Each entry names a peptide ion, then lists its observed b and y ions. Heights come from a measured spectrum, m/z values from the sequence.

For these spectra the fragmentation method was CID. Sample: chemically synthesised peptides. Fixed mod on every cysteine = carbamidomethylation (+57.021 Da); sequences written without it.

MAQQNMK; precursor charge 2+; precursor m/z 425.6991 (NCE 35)
147.11,9% (y1)
203.08,30% (b2)
278.15,7% (y2)
324.66,37% (y5++)
331.14,18% (b3)
360.18,12% (y6++)
392.20,14% (y3)
459.20,10% (b4)
520.25,32% (y4)
573.24,8% (b5)
648.31,100% (y5)
704.29,10% (b6)
719.35,50% (y6)

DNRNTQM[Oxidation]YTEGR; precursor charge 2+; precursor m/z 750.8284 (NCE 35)
230.08,1% (b2)
232.14,4% (y2)
361.18,1% (y3)
365.17,1% (b6++)
386.18,1% (b3)
386.67,1% (y6++)
462.23,1% (y4)
500.22,1% (b4)
501.22,1% (y8++)
520.22,1% (b8++)
601.27,1% (b5)
625.29,2% (y5)
636.29,1% (y10++)
663.77,1% (b11++)
693.31,100% (y11++)
729.33,4% (b6)
772.33,1% (y6)
876.36,1% (b7)
900.39,1% (y7)
1001.44,1% (y8)
1039.43,1% (b8)
1115.48,2% (y9)
1140.47,1% (b9)
1269.52,4% (b10)
1271.58,1% (y10)
1326.54,1% (b11)

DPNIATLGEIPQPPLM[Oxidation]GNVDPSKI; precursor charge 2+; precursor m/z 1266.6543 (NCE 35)
440.21,2% (b4)
444.28,5% (y4)
511.25,2% (b5)
559.31,2% (y5)
612.30,2% (b6)
642.34,1% (y12++)
658.38,1% (y6)
706.37,1% (y13++)
725.38,9% (b7)
754.89,1% (y14++)
772.42,1% (y7)
782.40,3% (b8)
811.43,1% (y15++)
829.44,4% (y8)
904.47,1% (y17++)
911.45,23% (b9)
961.01,1% (y18++)
976.48,2% (y9)
1011.53,1% (y19++)
1024.53,60% (b10)
1047.05,1% (y20++)
1089.56,1% (y10)
1103.59,1% (y21++)
1121.58,1% (b11)
1160.61,1% (y22++)
1186.61,2% (y11)
1201.11,1% (b23++)
1249.64,17% (b12)
1283.67,44% (y12)
1346.70,1% (b13)
1411.72,1% (y13)
1443.75,1% (b14)
1508.78,100% (y14)
1556.83,1% (b15)
1621.86,11% (y15)
1703.87,2% (b16)
1750.90,2% (y16)
1760.89,1% (b17)
1807.93,11% (y17)
1874.93,1% (b18)
1921.01,1% (y18)
1974.00,2% (b19)

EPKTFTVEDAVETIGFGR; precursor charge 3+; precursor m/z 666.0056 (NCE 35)
227.10,1% (b2)
232.14,7% (y2)
275.16,1% (y5++)
302.16,1% (b5++)
355.20,1% (b3)
379.21,36% (y3)
390.21,1% (y7++)
402.22,1% (b7++)
436.23,100% (y4)
439.74,4% (y8++)
466.74,1% (b8++)
475.26,3% (y9++)
524.25,2% (b9++)
549.31,24% (y5)
559.77,9% (b10++)
597.29,2% (y11++)
603.31,7% (b5)
609.31,29% (b11++)
650.36,31% (y6)
697.35,2% (y13++)
704.36,1% (b6)
724.35,17% (b13++)
770.89,1% (y14++)
779.40,43% (y7)
780.89,55% (b14++)
803.43,7% (b7)
809.40,55% (b15++)
821.41,2% (y15++)
878.47,14% (y8)
885.46,11% (y16++)
932.47,3% (b8)
933.98,3% (y17++)
949.51,5% (y9)
1047.50,2% (b9)
1064.54,3% (y10)
1118.54,2% (b10)
1193.58,1% (y11)
1217.60,2% (b11)
1346.65,1% (b12)
1393.70,1% (y13)

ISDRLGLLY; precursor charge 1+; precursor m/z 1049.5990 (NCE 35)
316.15,1% (b3)
408.25,1% (y3)
465.27,1% (y4)
472.25,11% (b4)
578.35,1% (y5)
585.34,3% (b5)
642.36,4% (b6)
734.46,100% (y6)
755.44,12% (b7)
849.48,6% (y7)
868.53,46% (b8)
936.51,3% (y8)